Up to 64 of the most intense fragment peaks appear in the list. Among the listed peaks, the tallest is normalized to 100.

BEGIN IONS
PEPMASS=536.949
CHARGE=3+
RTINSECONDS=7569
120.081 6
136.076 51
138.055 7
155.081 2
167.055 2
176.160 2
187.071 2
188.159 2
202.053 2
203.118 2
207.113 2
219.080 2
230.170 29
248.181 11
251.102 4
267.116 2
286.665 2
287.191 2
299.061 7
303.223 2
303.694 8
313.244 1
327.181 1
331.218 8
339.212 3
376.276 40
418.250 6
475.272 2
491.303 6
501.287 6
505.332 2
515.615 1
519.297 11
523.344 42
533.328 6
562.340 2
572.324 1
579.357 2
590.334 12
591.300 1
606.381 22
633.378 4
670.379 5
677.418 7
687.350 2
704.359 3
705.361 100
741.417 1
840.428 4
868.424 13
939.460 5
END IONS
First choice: (tmt)-TSTADYAM(ox)FK(tmt)
P(correct): 99%
PTMs: a TMT 6/10/11-plex tag on the N-terminus, oxidation on M8 and a TMT 6/10/11-plex tag on K10
Chemical formula: C66[13C]8H115N13[15N]2O22S
Matched intensity: 84%
Cleavages seen: 9 of 9
Taxon: Homo sapiens
Annotated peaks:
ion	m/z
F immonium	120.081
Y immonium	136.076
internal-AD	187.071
internal-AM(ox)	219.080
intact tag	230.170
a1	303.223
y3-NH3²⁺	327.181
b1	331.218
y1	376.276
b2	418.250
a3	491.303
b3-H2O	501.287
y2-H2O	505.332
prec-CH4SO³⁺	515.615
b3	519.297
y2	523.344
a4	562.340
b4-H2O	572.324
b4	590.334
y3-CH4SO	606.381
y3	670.379
y4-CH4SO	677.418
b5-H2O	687.350
b5	705.361
y4	741.417
a6	840.428
b6	868.424
b7	939.460

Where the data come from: The analysed material came from Homo sapiens. Sample details: material: lung tissue; clinical group: never-smoker lung adenocarcinoma without EGFR or ALK alteration; extract: tryptic peptides, high-pH reversed-phase fraction, global proteome; fraction: 1. Digested with trypsin. Fragmentation: HCD; instrument: Q Exactive.